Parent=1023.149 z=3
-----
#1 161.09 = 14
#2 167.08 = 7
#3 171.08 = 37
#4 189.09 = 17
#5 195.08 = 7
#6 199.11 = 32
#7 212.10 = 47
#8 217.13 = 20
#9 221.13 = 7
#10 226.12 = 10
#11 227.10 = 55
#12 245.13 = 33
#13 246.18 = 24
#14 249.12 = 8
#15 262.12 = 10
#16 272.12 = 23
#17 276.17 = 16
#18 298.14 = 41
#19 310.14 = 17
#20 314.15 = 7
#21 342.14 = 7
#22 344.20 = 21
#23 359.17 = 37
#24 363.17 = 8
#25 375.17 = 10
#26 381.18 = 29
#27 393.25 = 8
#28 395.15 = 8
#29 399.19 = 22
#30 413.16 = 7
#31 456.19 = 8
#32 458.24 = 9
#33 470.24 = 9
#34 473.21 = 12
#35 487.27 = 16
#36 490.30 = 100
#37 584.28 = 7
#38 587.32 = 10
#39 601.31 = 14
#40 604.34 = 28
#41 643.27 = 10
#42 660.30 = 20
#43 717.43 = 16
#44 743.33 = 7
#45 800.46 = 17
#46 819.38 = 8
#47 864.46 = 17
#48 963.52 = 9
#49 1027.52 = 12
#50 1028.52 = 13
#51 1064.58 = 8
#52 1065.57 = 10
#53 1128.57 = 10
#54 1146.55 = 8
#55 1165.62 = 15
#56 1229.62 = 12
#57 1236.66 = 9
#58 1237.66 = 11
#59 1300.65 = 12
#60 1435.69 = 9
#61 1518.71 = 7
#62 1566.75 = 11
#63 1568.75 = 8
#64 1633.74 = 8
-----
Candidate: TSTPEATFNPNFKNW(+31.99)ATTYM(+15.99)INPFVK (strong)
Elemental formula: C140H203N33O43S
Share of listed intensity explained: 62%
Cleavages seen: 13 of 25
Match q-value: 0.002
Measured neutral mass: 3066.425 Da
Assignments:
- 246.18: y2
- 393.25: y3
- 490.30: y4
- 604.34: y5
- 717.43: y6
- 864.46: y7
- 1027.52: y8
- 1128.57: y9
- 1229.62: y10
- 1300.65: y11
- 1518.71: y12
- 189.09: b2
- 1435.69: b13
- 587.32: y5-NH3
- 800.46: y7-CH4SO
- 963.52: y8-CH4SO
- 1064.58: y9-CH4SO
- 1165.62: y10-CH4SO
- 1236.66: y11-CH4SO
- 171.08: b2-H2O
- 272.12: b3-H2O
- 161.09: a2
- 298.14: internal PEA
- 344.20: internal PFV
- 359.17: internal FNP
- 363.17: internal TFN
- 375.17: internal M(+15.99)IN
- 399.19: internal TPEA
- 458.24: internal NPFV
- 473.21: internal FNPN
- 487.27: internal PNFK
- 601.31: internal PNFKN
- 660.30: internal PEATFN
- 819.38: internal PNFKNW(+31.99)
- 1028.52: y8 isotope
- 1065.57: y9-CH4SO isotope
- 1237.66: y11-CH4SO isotope

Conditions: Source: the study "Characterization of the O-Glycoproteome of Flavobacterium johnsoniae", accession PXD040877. This sample is of Flavobacterium johnsoniae UW101 origin. Experimental condition: strain: UW101; extract: SDS-PAGE gel bands, trypsin digest. The protease used was trypsin. Acquisition was done on Orbitrap Fusion Lumos.